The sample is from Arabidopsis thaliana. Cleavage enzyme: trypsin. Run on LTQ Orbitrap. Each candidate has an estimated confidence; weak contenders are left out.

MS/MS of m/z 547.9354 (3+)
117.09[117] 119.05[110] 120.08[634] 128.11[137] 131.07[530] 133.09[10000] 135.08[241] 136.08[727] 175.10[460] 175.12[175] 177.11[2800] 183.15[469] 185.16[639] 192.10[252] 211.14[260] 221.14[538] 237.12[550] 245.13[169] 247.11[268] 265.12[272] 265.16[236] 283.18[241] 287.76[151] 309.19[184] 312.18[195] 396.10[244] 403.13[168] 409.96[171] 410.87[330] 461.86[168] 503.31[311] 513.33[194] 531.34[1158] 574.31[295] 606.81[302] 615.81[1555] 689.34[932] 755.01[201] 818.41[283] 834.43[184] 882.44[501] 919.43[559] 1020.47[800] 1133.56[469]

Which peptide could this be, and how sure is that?
* YTFPLTTEDYVHR | 99%

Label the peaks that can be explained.
120.08 = imm F, 136.08 = imm Y, 175.12 = y1, 237.12 = a2, 247.11 = b2-H2O, 265.12 = b2, 312.18 = y2, 410.87 = y10³⁺, 574.31 = y4, 606.81 = y10-H2O²⁺, 615.81 = y10²⁺, 689.34 = y5, 919.43 = y7, 1020.47 = y8, 1133.56 = y9